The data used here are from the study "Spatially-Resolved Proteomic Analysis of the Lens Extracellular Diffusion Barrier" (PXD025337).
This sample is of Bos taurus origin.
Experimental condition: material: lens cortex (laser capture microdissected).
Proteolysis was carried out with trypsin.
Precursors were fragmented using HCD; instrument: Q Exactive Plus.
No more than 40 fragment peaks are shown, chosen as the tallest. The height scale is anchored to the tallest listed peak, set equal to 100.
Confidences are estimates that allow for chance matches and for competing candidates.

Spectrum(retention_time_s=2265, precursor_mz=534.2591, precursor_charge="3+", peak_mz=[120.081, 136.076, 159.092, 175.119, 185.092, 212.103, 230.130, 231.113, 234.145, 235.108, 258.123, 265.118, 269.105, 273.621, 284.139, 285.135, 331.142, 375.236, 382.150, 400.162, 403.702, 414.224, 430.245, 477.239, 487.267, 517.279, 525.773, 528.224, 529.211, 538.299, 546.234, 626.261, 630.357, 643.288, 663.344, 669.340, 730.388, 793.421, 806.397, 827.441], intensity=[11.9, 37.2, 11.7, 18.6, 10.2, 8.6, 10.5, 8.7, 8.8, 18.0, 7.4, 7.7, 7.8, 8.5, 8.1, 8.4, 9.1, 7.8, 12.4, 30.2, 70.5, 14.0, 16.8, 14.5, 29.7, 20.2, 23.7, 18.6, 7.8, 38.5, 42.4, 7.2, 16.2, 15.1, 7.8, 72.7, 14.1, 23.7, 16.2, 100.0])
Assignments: 430.245 -> y3 +PWK, 487.267 -> y4 +G, 730.388 -> y7 +GSV, 827.441 -> y8 +P, 414.224 -> y8++, 331.142 -> b3 +MAQ, 546.234 -> b5 +TN, 643.288 -> b6 +P, 528.224 -> b5-H2O, 529.211 -> b5-NH3, 626.261 -> b6-NH3, 159.092 -> imm. W
Best candidate: MAQTNPMPGSVGPWK
Assignment confidence: almost certain
Mods: none
Precursor error: +1.1 ppm
Matched intensity: 35%
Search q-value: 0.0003
Species: Bos taurus
Neutral mass: 1599.755 Da
Stretches of unproven order: M1-Q3, T4-N5, G9-V11, P13-K15